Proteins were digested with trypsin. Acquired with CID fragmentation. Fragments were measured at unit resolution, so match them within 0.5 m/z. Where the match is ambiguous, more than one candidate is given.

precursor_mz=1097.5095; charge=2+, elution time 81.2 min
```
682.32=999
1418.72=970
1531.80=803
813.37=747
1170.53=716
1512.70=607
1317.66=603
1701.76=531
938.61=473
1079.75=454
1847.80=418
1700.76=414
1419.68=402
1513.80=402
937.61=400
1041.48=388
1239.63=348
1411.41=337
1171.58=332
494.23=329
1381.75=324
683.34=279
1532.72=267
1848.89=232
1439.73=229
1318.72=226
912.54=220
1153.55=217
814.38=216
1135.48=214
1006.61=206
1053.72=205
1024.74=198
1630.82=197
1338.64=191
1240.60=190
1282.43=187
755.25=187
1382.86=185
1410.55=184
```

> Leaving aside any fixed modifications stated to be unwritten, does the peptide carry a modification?
No reportable modification.

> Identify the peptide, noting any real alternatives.
SDVDFVLTFEEVMGMFEAK (confidence 99%)

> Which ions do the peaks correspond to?
494.23 y4; 682.32 y6; 813.37 y7; 912.54 y8; 1041.48 y9; 1170.53 y10; 1317.66 y11; 1418.72 y12; 1531.80 y13; 1630.82 y14; 1153.55 b10; 1381.75 b12; 1512.70 b13; 1700.76 b15; 1847.80 b16; 1006.61 b9-H2O; 1135.48 b10-H2O; 683.34 y6 M+1; 814.38 y7 M+1; 1171.58 y10 M+1; 1318.72 y11 M+1; 1382.86 b12 M+1; 1419.68 y12 M+1; 1513.80 b13 M+1; 1532.72 y13 M+1; 1701.76 b15 M+1; 1848.89 b16 M+1

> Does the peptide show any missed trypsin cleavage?
No site was missed.